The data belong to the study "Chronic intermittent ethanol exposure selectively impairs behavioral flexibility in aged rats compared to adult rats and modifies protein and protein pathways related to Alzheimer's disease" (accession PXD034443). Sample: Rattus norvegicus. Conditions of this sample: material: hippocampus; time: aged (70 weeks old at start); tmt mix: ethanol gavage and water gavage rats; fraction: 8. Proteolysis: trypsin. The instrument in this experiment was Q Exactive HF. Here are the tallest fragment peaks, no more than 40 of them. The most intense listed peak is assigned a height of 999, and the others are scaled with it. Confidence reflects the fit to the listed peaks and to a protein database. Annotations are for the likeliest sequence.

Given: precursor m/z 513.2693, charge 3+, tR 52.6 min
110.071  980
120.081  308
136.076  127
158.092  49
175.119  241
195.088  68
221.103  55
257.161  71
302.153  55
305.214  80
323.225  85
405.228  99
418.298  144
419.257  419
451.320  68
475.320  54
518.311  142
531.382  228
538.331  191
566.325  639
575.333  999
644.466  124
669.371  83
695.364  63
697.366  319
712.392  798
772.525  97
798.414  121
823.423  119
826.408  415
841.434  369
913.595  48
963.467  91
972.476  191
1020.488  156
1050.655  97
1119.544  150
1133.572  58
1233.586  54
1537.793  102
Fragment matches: {"y1 +R": 175.119, "y3 +MV": 405.228, "y4 +L": 518.311, "y5 +G": 575.333, "y6 +H": 712.392, "y7 +E": 841.434, "y8 +M": 972.476, "y9 +F": 1119.544, "b1 +(tmtpro)-N": 419.257, "b2 +F": 566.325, "b3 +M": 697.366, "b4 +E": 826.408, "b5 +H": 963.467, "b6 +G": 1020.488, "b7 +L": 1133.572, "y1-NH3": 158.092, "y2-NH3": 257.161, "y6-NH3": 695.364, "y7-H2O": 823.423, "a2": 538.331, "a3": 669.371, "a4": 798.414, "precursor": 1537.793, "int HG": 195.088, "int GLM": 302.153, "H immonium": 110.071, "F immonium": 120.081, "intact tag": 305.214}
Peptide: (tmtpro)-NFMEHGLMVR - near certain, 99%
Modified residues: a TMTpro tag on the N-terminus
Elemental formula: C61[13C]7H109N17[15N]2O17S2
Precursor error: -0.3 ppm
Explained intensity: 86%
Cleavages seen: 8 of 9
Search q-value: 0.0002
Protein: Similar to UV radiation resistance associated, isoform CRA_d (Uvrag, A6I6F4)
Position in protein: 455-464
Protein's organism: Rattus norvegicus
Order taken from the database: M8-V9